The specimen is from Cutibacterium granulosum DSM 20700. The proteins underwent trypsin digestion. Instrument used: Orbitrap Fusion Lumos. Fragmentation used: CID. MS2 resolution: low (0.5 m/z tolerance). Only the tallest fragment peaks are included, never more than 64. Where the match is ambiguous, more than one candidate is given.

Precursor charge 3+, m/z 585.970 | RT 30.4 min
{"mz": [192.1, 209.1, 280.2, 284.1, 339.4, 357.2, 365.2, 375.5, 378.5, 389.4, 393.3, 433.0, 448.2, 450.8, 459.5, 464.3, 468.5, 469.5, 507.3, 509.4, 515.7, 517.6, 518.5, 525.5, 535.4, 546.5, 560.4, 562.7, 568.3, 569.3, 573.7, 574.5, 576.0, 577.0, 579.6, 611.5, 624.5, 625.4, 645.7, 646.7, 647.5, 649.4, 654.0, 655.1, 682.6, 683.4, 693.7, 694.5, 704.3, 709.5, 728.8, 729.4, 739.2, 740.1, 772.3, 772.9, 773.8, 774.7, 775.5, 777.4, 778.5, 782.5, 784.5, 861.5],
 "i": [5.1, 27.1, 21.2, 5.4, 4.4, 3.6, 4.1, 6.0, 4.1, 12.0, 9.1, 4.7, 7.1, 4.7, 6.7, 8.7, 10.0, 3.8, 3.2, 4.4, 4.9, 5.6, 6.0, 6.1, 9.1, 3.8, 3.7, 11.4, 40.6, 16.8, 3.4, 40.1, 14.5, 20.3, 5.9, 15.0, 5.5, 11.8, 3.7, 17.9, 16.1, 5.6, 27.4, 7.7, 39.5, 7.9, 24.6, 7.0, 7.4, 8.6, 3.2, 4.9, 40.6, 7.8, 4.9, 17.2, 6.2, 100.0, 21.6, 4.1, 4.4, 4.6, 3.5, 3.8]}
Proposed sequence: AHAIAAGFRPMGMAGAAR
Confidence in the match: almost certain
PTMs: none; Calculated mass: 1754.8821 Da; Explained intensity: 40%; Source protein: Uridine kinase (L860_02195, A0A9X5LV25); Residues: 169-186
Marked peaks:
m/z 774.7: y16²⁺
m/z 739.2: y15²⁺
m/z 682.6: y14²⁺
m/z 209.1: b2
m/z 280.2: b3
m/z 646.7: y13²⁺
m/z 611.5: y12²⁺
m/z 562.7: b11²⁺ or y17³⁺
m/z 535.4: b6
m/z 393.3: b4
m/z 464.3: b5
m/z 509.4: y10²⁺
m/z 861.5: y9
m/z 357.2: y4-NH3